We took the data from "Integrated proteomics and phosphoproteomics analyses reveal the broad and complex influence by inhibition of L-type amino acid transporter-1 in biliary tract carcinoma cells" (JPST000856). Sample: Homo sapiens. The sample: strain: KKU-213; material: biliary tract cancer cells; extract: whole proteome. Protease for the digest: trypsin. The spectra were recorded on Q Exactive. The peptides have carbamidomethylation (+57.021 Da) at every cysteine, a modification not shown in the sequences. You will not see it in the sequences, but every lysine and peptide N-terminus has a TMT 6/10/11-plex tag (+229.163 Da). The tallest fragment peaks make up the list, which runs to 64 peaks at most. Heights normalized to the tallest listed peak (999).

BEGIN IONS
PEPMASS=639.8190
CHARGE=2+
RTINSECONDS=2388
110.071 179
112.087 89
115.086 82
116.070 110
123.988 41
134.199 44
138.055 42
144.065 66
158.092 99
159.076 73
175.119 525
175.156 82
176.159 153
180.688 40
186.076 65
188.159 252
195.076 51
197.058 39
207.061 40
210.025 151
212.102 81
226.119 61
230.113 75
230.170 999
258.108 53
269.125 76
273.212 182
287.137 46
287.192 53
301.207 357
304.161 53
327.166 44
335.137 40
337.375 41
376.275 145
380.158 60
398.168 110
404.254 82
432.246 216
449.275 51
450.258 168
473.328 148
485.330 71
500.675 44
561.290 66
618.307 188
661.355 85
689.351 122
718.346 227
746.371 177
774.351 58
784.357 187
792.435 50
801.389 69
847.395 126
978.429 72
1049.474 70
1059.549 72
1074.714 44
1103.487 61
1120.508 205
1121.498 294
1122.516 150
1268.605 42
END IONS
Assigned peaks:
y_1	175.119
y_2	304.161
y_7	718.346
y_8	847.395
y_9	978.429
b_1	301.207
b_2	432.246
b_3	561.290
b_4	618.307
b_5	689.351
b_6	746.371
y_1-NH3	158.092
y_2-NH3	287.137
a_1	273.212
a_2	404.254
a_5	661.355
int AGT-H2O	212.102
int AGT	230.113
int Q[Deamidated]GA	258.108
R-NH3 immonium	112.087
cleaved tag	230.170
Ranking: {"AMQ[Deamidated]GAGTQER": "99%"}
Modifications: deamidation on Q3; Chemical formula: C48[13C]4H88N15[15N]O19S; Backbone bonds with an ion: 8 of 9; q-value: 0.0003; From protein: Annexin A7 (ANXA7, P20073); Residues: 269-278; Taxon: Homo sapiens; Residues the ladder does not order: T7-Q8